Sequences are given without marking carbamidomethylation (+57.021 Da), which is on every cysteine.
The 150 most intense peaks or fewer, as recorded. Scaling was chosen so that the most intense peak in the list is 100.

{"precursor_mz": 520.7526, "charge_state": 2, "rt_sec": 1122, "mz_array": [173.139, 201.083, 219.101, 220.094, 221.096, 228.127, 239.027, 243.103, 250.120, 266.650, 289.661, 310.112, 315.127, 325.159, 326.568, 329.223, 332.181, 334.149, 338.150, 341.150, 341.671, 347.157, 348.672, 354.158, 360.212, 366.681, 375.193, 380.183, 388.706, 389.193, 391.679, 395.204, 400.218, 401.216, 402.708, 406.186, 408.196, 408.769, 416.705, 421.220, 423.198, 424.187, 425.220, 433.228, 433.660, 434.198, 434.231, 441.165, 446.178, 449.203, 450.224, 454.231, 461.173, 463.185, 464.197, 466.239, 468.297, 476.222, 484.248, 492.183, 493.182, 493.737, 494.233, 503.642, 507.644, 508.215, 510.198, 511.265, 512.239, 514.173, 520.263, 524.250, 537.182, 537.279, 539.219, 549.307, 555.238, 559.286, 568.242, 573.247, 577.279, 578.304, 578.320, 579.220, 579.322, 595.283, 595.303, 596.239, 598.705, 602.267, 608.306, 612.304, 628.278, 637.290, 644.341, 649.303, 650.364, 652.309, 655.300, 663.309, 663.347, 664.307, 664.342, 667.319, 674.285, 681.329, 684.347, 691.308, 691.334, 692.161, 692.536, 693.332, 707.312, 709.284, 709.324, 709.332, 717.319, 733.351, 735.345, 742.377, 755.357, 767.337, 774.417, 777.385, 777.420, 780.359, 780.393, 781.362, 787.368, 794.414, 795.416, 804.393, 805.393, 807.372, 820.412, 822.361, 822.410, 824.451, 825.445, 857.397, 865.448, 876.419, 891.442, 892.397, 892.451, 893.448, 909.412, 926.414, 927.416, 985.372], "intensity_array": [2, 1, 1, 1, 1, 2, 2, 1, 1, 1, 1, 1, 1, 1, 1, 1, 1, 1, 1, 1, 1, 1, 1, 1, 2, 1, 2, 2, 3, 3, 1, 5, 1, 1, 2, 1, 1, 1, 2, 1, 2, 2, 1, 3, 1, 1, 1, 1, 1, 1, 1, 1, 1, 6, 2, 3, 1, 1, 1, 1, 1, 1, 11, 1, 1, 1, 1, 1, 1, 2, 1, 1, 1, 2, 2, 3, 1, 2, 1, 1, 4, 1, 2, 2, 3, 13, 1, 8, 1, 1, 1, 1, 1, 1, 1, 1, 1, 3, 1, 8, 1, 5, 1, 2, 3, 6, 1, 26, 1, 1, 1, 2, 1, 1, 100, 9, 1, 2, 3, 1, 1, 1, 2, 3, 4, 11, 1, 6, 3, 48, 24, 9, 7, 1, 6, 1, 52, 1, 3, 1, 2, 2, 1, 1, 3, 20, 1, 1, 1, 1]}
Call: IGDHATNIAE [99%]
Mods: none
Chemical formula: C43H69N13O17
Theoretical neutral mass: 1039.4934 Da
Mass error: -2.7 ppm
Share of listed intensity explained: 55%
Backbone bonds with an ion: 7 of 9
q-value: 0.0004
Source protein: Phosphate-specific transport system accessory protein PhoU homolog (phoU, B8GYG5)
Species: Caulobacter vibrioides
Peptide ends: one end was not made by the enzyme
Order taken from the database: G2-H4
Fragment assignments: 310.11 = int. GDH; 332.18 = y3; 395.20 = a4; 400.22 = int. ATNI; 423.20 = b4; 466.24 = a5; 476.22 = b5-H2O; 494.23 = b5; 512.24 = prec-NH3^2; 595.28 = b6; 681.33 = a7; 709.32 = b7; 794.41 = a8; 795.42 = a8 iso1; 804.39 = b8-H2O; 805.39 = b8-H2O iso1; 822.41 = b8; 865.45 = a9; 876.42 = b9-NH3; 893.45 = b9; 909.41 = y9-H2O; 927.42 = y9

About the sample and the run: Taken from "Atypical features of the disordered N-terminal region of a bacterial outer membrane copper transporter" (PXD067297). In terms of species, the sample is from Caulobacter vibrioides NA1000. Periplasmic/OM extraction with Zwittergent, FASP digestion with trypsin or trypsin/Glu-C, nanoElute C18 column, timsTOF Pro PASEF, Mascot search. The protease used was trypsin. For these measurements the instrument was timsTOF Pro.